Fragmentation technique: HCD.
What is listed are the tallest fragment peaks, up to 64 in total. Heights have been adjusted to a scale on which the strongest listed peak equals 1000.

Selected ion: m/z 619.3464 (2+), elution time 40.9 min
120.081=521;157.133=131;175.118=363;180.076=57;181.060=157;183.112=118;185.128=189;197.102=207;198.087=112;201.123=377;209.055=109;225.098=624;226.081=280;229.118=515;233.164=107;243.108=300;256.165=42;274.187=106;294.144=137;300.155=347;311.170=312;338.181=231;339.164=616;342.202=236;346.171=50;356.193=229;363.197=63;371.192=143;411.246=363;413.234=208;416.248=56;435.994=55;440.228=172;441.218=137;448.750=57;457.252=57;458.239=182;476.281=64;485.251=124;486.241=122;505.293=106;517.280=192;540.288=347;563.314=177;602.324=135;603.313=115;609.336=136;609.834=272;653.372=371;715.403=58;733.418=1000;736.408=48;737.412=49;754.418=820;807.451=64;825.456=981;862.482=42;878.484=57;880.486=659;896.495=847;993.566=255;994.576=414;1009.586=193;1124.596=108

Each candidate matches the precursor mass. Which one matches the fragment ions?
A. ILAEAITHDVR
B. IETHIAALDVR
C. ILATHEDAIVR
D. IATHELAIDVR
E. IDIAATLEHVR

E; IDIAATLEHVR. Compare the matched b and y ions: 3 for A, 4 for B, 3 for C, 5 for D and 15 for E.

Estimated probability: 0.99
Ion assignments:
175.118	y(1)
201.123	a(2)
229.118	b(2)
256.165	internal-IAA
274.187	y(2)
300.155	internal-DIA
342.202	b(3)
371.192	internal-DIAA
411.246	y(3)
413.234	b(4)
448.750	y(8)^2+
505.293	y(9)^2+
540.288	y(4)
653.372	y(5)
736.408	y(6)-18
754.418	y(6)
807.451	y(7)-18
825.456	y(7)
878.484	y(8)-18
896.495	y(8)
1009.586	y(9)
1124.596	y(10)